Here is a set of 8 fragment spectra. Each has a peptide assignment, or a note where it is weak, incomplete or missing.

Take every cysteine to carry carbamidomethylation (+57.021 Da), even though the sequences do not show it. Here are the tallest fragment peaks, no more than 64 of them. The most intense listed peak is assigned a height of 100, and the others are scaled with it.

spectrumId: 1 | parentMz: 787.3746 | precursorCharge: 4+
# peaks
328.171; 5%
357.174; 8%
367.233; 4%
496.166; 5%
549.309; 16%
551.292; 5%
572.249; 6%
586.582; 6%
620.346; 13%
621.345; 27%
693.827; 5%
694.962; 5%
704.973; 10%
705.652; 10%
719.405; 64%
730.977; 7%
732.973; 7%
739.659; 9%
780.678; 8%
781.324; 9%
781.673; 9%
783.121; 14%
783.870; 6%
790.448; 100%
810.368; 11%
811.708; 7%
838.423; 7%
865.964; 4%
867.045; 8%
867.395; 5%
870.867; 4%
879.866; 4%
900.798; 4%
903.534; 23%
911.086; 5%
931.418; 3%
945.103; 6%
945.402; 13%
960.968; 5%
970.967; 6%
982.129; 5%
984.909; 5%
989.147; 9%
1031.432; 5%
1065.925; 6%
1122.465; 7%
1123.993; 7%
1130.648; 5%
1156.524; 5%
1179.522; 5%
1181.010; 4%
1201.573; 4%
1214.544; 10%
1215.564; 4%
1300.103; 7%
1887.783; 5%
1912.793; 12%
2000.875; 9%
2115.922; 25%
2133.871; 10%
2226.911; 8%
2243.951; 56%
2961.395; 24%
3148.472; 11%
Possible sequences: {"GQDMETEAHQNKLEEM[Oxidation]INELAVAMTAVK": "moderate", "GQDM[Oxidation]ETEAHQNKLEEMINELAVAMTAVK": "very weak"}
The peaks do not settle the modification site.
Marked peaks for the first candidate: int. INE at 357.17; y5 at 549.31; y6 at 620.35; y12-H2O^2 at 621.35; b18^3 at 705.65; y7 at 719.41; prec-NH3^4 at 783.12; y8 at 790.45; b15^2 at 870.87; y9 at 903.53; b19^2 at 1122.47; b21^2 at 1214.54; b16 at 1887.78; b17 at 2000.88; b19-NH3 at 2226.91; b19 at 2243.95; y26 at 2961.40

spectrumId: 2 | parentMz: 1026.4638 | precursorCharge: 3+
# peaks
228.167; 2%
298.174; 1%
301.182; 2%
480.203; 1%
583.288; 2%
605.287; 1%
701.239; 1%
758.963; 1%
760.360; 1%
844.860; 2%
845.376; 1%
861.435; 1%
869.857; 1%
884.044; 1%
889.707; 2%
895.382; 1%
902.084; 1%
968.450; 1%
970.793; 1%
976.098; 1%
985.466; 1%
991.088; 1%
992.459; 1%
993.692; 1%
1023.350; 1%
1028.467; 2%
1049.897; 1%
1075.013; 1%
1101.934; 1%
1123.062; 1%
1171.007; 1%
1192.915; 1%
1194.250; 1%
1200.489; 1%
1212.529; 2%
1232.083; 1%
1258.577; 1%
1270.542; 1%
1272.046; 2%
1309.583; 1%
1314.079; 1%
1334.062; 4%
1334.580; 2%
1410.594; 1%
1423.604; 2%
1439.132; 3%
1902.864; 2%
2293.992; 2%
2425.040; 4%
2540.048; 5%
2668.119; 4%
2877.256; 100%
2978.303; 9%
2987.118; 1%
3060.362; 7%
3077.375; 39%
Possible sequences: {"VTPIQDEMDFLTTYNQHYNYCPATR": "strong"}
Marked peaks: b3 at 298.17; y19^2 at 1212.53; y10 at 1309.58; y21^2 at 1334.06; y11 at 1423.60; y23^2 at 1439.13; b19-NH3 at 2293.99; y23 at 2877.26; y24 at 2978.30; prec at 3077.38

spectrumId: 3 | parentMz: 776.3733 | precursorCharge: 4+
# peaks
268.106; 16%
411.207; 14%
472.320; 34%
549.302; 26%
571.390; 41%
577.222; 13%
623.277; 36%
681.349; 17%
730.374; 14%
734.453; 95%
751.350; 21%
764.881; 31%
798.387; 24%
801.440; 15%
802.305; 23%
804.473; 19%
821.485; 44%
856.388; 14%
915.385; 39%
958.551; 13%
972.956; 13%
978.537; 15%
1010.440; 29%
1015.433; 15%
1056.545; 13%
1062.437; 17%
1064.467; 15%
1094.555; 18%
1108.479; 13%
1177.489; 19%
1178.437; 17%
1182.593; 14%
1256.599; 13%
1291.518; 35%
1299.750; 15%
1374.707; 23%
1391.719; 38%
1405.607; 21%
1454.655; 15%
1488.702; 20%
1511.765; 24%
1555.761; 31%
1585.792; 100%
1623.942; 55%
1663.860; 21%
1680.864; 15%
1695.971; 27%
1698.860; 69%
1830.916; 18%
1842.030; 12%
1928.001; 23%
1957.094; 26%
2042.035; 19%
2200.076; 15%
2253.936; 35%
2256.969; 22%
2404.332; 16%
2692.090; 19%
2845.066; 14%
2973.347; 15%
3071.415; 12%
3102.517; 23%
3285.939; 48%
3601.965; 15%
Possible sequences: {"IHENEEYFDNLIGHMTSNHSYVLALR": "very strong"}
Marked peaks: y4 at 472.32; y5 at 571.39; b5 at 623.28; y6 at 734.45; y13^2 at 764.88; y7-NH3 at 804.47; y7 at 821.49; b14^2 at 856.39; b7 at 915.39; y8 at 958.55; b8 at 1062.44; b18-NH3^2 at 1064.47; y19^2 at 1094.56; b9 at 1177.49; b10 at 1291.52; y12-NH3 at 1374.71; y12 at 1391.72; y13-NH3 at 1511.77; y14 at 1585.79; y15-H2O at 1680.86; y15 at 1698.86

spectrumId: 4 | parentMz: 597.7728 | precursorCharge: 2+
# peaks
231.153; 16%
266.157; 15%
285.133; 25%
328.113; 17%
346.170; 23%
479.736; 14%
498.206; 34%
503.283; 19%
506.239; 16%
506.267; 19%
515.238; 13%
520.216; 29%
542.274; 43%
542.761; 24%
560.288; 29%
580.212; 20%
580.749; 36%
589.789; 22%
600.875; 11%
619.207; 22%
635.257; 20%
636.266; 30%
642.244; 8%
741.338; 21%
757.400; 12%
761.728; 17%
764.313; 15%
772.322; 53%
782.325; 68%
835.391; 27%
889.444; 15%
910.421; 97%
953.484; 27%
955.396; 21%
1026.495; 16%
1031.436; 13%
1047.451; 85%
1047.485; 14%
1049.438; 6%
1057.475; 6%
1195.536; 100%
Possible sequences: {"FHKFDEDEK": "very strong"}
Marked peaks: b2 at 285.13; y8-H2O^2 at 515.24; y4 at 520.22; b4 at 560.29; y5 at 635.26; y6-H2O at 764.31; y6 at 782.33; y7 at 910.42; b8-NH3 at 1031.44; y8 at 1047.49

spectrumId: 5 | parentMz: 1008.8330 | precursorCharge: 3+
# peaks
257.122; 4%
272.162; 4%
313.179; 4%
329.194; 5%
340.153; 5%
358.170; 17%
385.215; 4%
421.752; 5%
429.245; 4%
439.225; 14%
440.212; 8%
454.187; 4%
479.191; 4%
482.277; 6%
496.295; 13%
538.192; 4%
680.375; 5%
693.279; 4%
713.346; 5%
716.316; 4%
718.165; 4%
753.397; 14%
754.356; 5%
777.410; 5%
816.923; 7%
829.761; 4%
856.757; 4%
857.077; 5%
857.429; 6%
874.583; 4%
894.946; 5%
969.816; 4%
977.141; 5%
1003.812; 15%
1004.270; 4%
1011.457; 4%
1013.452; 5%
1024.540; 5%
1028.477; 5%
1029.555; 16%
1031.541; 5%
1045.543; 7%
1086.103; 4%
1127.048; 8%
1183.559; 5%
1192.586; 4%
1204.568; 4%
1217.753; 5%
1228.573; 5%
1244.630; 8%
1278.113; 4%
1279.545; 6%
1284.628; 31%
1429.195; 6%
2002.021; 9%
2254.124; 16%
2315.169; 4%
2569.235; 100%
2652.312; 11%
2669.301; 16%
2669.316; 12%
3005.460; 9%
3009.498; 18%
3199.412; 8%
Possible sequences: {"VAANTPSMYSQELFQLSQYLQEALHR": "strong"}
Marked peaks: int. AAN at 257.12; y5^2 at 313.18; int. AANT at 358.17; b5-H2O at 439.23; b5-NH3 at 440.21; int. PSMY at 479.19; y4 at 496.30; y6 at 753.40; b8-H2O at 754.36; y13^2 at 816.92; y8 at 1029.56; y17^2 at 1045.54; y18^2 at 1127.05; y19^2 at 1192.59; y10 at 1244.63; b12 at 1279.55; y21^2 at 1284.63; b20-H2O at 2254.12; y22-NH3 at 2652.31; y22 at 2669.30

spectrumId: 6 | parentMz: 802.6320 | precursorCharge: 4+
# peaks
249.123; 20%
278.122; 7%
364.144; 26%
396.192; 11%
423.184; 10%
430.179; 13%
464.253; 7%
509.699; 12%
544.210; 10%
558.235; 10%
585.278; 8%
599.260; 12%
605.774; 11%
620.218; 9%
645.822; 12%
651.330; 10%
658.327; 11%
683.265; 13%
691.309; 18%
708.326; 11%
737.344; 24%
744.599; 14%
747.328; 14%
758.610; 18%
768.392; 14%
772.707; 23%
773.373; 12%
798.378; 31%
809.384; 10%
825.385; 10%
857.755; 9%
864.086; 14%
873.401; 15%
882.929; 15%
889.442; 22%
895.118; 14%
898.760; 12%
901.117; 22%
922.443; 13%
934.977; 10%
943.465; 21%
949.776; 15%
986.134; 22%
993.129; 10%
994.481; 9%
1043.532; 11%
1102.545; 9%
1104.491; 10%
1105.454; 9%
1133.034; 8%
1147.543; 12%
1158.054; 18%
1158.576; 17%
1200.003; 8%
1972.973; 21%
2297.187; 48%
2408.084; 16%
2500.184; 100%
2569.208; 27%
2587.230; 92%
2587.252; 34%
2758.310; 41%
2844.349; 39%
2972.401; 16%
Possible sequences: {"SFESGISGQDGGIGGHSSEKPTGLWSTASSQR": "strong"}
Marked peaks: b3 at 364.14; y12^2 at 645.82; y19^3 at 658.33; b7 at 708.33; b8-H2O at 747.33; prec-NH3^4 at 798.38; y15-NH3^2 at 809.38; y8 at 922.44; y20^2 at 1043.53; b12-NH3 at 1105.45; y23^2 at 1158.05; y19 at 1972.97; y25 at 2500.18; y26-H2O at 2569.21; y26 at 2587.23; y29 at 2844.35

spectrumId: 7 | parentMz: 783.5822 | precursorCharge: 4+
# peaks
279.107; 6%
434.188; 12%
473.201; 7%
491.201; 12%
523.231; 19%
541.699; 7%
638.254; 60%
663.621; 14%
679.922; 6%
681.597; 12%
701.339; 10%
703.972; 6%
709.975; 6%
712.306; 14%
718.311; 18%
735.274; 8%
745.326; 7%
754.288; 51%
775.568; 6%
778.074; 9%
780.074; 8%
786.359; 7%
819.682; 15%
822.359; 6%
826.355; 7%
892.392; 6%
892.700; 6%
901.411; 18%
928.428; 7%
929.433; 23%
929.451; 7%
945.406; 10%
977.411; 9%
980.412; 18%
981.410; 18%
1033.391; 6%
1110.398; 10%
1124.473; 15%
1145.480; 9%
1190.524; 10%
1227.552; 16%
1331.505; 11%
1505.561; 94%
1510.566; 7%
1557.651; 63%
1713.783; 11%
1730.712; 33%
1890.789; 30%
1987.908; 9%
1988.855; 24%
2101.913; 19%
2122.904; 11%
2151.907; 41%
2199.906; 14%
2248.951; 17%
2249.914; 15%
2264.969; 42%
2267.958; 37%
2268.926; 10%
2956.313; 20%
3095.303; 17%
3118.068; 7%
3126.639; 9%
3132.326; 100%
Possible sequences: {"EHKESCEMNWSDKVEVYNIDDTCSR": "strong"}
Marked peaks: y4 at 523.23; y5 at 638.25; b16^3 at 663.62; y6-H2O at 735.27; b6-NH3 at 754.29; y15-NH3^2 at 892.39; b15^2 at 945.41; y8 at 980.41; y8 M+1 at 981.41; b18-H2O^2 at 1124.47; b10 at 1331.51; y14 at 1713.78; b16 at 1988.86; b17 at 2151.91; b18-NH3 at 2248.95

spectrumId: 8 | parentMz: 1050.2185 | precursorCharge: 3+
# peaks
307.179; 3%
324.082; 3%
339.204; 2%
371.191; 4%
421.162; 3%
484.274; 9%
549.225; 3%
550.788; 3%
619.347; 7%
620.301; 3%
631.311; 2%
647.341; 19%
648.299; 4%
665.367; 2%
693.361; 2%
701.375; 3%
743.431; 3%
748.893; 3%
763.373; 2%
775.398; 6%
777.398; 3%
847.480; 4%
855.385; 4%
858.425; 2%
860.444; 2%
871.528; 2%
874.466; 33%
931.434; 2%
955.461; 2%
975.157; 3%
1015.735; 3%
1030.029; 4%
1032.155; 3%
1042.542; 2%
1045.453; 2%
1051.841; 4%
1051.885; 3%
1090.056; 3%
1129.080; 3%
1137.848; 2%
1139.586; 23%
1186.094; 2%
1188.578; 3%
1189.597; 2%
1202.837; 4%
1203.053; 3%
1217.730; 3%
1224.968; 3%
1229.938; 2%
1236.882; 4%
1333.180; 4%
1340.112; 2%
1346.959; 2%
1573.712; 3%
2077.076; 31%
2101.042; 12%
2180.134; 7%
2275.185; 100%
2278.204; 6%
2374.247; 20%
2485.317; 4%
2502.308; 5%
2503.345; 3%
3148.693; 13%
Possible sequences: {"LIEQYQVPTPPEDFAVFATMKPSITAVR": "strong"}
Marked peaks: int. IEQ at 371.19; b4 at 484.27; a5 at 619.35; b5 at 647.34; y7 at 743.43; b6 at 775.40; y8 at 871.53; b7 at 874.47; y19-H2O^2 at 1030.03; y21-H2O^2 at 1129.08; y24^2 at 1333.18; y19 at 2077.08; y21 at 2275.19; y22 at 2374.25; y23-NH3 at 2485.32; y23 at 2502.31

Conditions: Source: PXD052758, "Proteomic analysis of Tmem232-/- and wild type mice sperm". Source organism: Mus musculus. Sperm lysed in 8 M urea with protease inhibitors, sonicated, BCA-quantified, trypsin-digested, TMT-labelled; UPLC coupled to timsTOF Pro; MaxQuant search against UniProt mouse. The proteins underwent trypsin digestion. Which instrument? timsTOF Pro. Peaks come from MaxQuant's processed lists, in which most multiply charged fragments are given as 1+.